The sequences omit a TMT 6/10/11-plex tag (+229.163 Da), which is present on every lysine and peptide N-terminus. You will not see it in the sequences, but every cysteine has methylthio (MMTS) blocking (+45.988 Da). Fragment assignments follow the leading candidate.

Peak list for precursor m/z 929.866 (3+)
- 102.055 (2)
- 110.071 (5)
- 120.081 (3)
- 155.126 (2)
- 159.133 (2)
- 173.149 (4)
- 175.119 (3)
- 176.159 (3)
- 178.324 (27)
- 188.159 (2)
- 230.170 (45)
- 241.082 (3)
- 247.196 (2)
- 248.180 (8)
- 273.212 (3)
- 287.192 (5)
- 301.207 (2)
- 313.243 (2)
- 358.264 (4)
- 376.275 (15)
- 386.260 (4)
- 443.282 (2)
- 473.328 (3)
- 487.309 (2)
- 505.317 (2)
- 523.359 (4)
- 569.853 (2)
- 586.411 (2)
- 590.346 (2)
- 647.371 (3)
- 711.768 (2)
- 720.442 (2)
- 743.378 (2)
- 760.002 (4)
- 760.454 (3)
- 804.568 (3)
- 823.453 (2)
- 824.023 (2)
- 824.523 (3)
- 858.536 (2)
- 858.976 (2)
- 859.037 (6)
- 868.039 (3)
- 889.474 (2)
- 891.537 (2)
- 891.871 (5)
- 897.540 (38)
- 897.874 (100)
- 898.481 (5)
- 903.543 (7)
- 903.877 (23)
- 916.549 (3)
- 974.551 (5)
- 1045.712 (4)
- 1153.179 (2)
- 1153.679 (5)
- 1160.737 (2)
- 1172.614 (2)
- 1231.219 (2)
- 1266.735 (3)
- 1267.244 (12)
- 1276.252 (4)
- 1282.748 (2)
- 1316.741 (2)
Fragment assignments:
  376.28 y1 +K
  804.57 y3 +AK
  1045.71 y6 +AAV
  523.36 y6++
  1160.74 y7 +D
  824.02 y9++ +EK
  287.19 b1 +G
  386.26 b2 +V
  443.28 b3 +G
  590.35 b4 +F
  647.37 b5 +G
  760.45 b6 +L
  974.55 b8 +VD
  858.54 y10-H3PO4++
  1172.61 b10-H3PO4
  358.26 a2
  102.06 Imm-E
  120.08 Imm-F
  230.17 tag ion
  824.52 y9++ isotope
Best hit: GVGFGLVDS[Phospho]EKDAAVAKK [0.99]
Theoretical neutral mass: 2786.5755 Da | Matched intensity: 27% | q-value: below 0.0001 | Measured neutral mass: 2786.576 Da | Order not shown by the fragments: V7-D8, E10-K11, A13-V15, A16-K17

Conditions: The sample under study is from Mus musculus. Sample conditions: strain: C57BL/6J; material: quadriceps muscle; extract: TiO2 phosphopeptide enrichment (acetyl-lysine flow-through); sex: female; mixed groups: young, aged, aged + Corylin, pooled reference. Proteins were cut into peptides with trypsin. Spectrometer: Orbitrap Fusion Lumos.